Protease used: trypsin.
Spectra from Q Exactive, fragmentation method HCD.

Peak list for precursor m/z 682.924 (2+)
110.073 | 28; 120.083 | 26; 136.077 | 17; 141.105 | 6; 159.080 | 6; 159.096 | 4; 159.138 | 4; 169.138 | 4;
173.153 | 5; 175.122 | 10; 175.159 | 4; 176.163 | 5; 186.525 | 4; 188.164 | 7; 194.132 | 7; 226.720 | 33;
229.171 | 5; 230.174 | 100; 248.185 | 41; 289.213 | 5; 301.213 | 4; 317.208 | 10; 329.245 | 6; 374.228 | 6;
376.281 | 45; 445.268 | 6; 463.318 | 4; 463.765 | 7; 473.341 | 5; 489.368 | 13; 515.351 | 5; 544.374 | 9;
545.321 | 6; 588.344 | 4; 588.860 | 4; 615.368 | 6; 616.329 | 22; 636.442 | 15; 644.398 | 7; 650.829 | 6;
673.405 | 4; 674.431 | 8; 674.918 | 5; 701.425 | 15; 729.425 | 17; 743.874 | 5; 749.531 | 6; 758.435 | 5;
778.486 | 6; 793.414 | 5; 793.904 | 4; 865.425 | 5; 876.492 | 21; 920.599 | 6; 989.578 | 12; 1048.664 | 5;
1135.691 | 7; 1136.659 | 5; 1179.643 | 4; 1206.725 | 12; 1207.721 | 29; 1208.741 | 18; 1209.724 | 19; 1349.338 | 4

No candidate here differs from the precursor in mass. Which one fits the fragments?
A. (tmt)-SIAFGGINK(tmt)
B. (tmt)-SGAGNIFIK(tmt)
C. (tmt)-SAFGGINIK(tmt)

It's B: (tmt)-SGAGNIFIK(tmt).

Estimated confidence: confident
Peak assignments: Imm-F at 120.08, intact tag at 230.17, a1 at 289.21, b1 at 317.21, b2 at 374.23, y1 at 376.28, b3 at 445.27, y2 at 489.37, a5 at 588.34, b5 at 616.33, y3 at 636.44, p-NH3^2 at 674.43, a6 at 701.43, b6 at 729.43, y4 at 749.53, b7 at 876.49, y6 at 920.60, b8 at 989.58, y8 at 1048.66